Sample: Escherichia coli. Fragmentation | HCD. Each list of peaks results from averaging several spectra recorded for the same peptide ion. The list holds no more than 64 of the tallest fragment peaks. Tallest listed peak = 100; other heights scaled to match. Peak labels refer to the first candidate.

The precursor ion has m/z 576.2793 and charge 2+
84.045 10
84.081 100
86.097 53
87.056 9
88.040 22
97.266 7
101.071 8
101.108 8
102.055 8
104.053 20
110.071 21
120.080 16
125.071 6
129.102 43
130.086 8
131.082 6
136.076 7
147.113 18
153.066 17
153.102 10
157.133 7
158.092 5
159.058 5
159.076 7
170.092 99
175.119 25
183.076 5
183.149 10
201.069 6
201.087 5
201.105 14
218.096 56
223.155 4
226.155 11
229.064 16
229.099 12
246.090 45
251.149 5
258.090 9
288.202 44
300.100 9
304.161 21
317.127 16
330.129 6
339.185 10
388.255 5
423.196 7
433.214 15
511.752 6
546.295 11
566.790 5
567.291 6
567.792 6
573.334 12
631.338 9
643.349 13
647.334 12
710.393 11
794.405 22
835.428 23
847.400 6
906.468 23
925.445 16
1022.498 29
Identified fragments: y_1 +K at 147.113; y_3 +QL at 388.255; y_5 +NE at 631.338; y_7 +GF at 835.428; y_8 +A at 906.468; b_2 +NM at 246.090; b_3 +A at 317.127; y_1-18 at 129.102; y_1-17 at 130.086; b_2-17 at 229.064; b_3-17 at 300.100; a_1 at 87.056; a_2 at 218.096; imm(E-18) at 84.045; imm(K-17) at 84.081; imm(L/I) at 86.097; imm(Q) at 101.071; imm(K) at 101.108; imm(E) at 102.055; imm(M) at 104.053; imm(F) at 120.080
Proposed peptides:
- NMAGFNEQLK, secure
Molecular formula: C49H78N14O16S
Calculated mass: 1150.5441 Da
Cleavages seen: 5 of 9
Source protein: Inner membrane protein YeeR (yeeR, P76361)
Protein's organism: Escherichia coli
Order not shown by the fragments: N1-M2, G4-F5, N6-E7, Q8-L9